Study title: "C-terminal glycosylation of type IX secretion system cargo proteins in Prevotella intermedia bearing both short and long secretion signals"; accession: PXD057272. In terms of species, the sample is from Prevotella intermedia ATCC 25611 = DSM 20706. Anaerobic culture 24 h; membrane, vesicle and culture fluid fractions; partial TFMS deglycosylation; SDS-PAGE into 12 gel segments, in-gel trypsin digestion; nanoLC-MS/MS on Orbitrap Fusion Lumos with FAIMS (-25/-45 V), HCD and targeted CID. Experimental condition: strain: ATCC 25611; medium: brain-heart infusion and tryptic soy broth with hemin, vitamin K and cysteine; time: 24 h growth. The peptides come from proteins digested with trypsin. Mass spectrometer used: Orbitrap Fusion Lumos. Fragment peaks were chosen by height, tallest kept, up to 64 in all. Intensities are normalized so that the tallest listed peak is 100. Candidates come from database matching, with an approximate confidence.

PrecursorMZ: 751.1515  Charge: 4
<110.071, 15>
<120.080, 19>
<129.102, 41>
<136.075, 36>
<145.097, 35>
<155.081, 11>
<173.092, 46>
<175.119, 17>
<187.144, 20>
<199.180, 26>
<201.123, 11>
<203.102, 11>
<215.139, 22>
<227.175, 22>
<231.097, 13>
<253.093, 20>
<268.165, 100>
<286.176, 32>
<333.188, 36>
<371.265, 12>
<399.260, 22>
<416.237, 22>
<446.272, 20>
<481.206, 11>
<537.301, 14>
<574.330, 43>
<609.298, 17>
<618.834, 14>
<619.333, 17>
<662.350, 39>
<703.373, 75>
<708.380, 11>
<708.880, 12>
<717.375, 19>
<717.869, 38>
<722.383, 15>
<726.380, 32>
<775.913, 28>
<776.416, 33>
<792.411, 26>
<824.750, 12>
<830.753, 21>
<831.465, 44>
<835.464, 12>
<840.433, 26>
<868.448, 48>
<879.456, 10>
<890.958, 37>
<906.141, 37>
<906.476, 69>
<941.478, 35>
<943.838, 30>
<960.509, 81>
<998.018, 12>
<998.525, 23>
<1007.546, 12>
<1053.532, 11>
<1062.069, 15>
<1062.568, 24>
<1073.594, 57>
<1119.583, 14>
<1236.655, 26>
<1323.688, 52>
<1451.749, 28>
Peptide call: ATLLIDHDKLTTEVQSYLEKEQIGTR
P(correct): 99%
Molecular formula: C131H217N35O45
Calculated mass: 3000.5768 Da
Matched intensity: 82%
Bond coverage: 21 of 25
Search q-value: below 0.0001
Precursor neutral mass: 3000.577 Da
Residues whose order the peaks leave open: A1-T2, E13-Q15, G24-T25
Fragment ions: {"imm(H)": 110.071, "imm(Y)": 136.075, "a2": 145.097, "b2-H2O": 155.081, "b2": 173.092, "y1": 175.119, "TL-CO internal": 187.144, "LL-CO internal": 199.180, "TT internal": 203.102, "TL internal": 215.139, "LL internal": 227.175, "TE internal": 231.097, "DH internal": 253.093, "b3-H2O": 268.165, "b3": 286.176, "y3": 333.188, "a4": 371.265, "b4": 399.260, "y7^2": 416.237, "y4": 446.272, "IDHD internal": 481.206, "y9^2": 537.301, "y5": 574.330, "y10^2": 618.834, "y10^2 M+1": 619.333, "y11^2": 662.350, "y6": 703.373, "y18^3": 708.380, "y20^3": 792.411, "y21^3": 830.753, "y7": 831.465, "y14^2": 840.433, "y22^3": 868.448, "b8": 879.456, "y15^2": 890.958, "y23^3": 906.141, "y23^3 M+1": 906.476, "y16^2": 941.478, "y24^3": 943.838, "y8": 960.509, "y17^2": 998.018, "y17^2 M+1": 998.525, "b9": 1007.546, "y18^2": 1062.069, "y18^2 M+1": 1062.568, "y9": 1073.594, "y19^2": 1119.583, "y10": 1236.655, "y11": 1323.688}